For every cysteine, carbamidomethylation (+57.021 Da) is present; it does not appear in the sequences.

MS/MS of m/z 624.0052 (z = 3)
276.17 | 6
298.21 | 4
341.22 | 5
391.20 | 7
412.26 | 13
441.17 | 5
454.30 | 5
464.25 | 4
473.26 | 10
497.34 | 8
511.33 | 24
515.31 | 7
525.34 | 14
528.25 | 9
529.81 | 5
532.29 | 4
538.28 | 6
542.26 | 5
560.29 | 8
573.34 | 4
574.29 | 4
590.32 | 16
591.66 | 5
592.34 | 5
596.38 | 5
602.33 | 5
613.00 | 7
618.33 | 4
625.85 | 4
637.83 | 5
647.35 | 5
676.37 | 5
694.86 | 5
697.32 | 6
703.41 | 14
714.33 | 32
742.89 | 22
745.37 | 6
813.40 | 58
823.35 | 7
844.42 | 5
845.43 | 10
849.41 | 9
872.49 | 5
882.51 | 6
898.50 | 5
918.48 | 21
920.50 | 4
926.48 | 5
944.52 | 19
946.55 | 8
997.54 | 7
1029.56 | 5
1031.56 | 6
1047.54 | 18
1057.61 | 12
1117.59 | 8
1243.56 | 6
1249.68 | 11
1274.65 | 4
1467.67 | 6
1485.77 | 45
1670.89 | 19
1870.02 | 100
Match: VTGKPLYNAIVWHDTR [99%]
Mods: none | Chemical formula: C86H132N24O23 | Precursor mass error: +2.2 ppm | Bond coverage: 9 of 15 | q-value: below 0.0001 | Neutral mass: 1868.994 Da | Residues whose order the peaks leave open: V1-K4, P5-L6, Y7-N8, T15-R16
Matched peaks: 276.17 -> y2, 391.20 -> y3, 528.25 -> y4, 714.33 -> y5, 813.40 -> y6, 926.48 -> y7, 997.54 -> y8, 1274.65 -> y10, 637.83 -> y10^2, 742.89 -> y12^2, 596.38 -> b6, 944.52 -> b9, 1057.61 -> b10, 697.32 -> y5-NH3, 464.25 -> b9-NH3^2, 618.33 -> precursor-NH3^3, 1870.02 -> precursor

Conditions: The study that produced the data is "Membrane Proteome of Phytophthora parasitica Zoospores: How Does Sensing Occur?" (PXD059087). Derived from Phytophthora nicotianae. Sample conditions: material: zoospore flagella membrane fraction; time: zoospore stage; medium: V8 liquid medium, then 2% water agar for 7 days, zoospores released in water; extract: membrane-enriched (Mem-PER), SDS-PAGE gel band in-gel tryptic digest. Proteolytic enzyme: trypsin. Data were collected on timsTOF Pro.